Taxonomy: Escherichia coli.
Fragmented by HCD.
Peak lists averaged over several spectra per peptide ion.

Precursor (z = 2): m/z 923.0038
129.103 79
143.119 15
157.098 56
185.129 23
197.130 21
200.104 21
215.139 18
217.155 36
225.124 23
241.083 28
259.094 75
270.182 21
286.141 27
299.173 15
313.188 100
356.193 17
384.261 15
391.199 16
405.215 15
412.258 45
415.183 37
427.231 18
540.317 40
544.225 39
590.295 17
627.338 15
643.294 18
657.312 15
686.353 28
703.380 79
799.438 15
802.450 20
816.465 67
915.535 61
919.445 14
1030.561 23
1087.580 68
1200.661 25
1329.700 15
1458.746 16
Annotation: 129.103 [int. GV-CO] | 157.098 [int. GV] | 185.129 [b2] | 200.104 [int. AQ] | 217.155 [y2] | 241.083 [int. EE-H2O] | 259.094 [int. EE] | 270.182 [int. IGV] | 286.141 [int. DGL] | 299.173 [int. AQV] | 313.188 [b3] | 356.193 [int. QVQ] | 384.261 [a4] | 391.199 [int. VQY] | 405.215 [int. QYL] | 412.258 [b4] | 415.183 [int. DGLE] | 427.231 [int. AQVQ] | 540.317 [b5] | 627.338 [y6-H2O] | 686.353 [b6-NH3] | 703.380 [b6] | 799.438 [b7-NH3] | 816.465 [b7] | 915.535 [b8] | 1030.561 [b9] | 1087.580 [b10] | 1200.661 [b11] | 1329.700 [b12] | 1458.746 [b13]
Possible sequences:
1. IAQVQYLVDGLEEIGVV - 99%
Molecular formula: C84H137N19O27
Bonds covered: 13 of 16
Order not shown by the fragments: I1-A2, I14-G15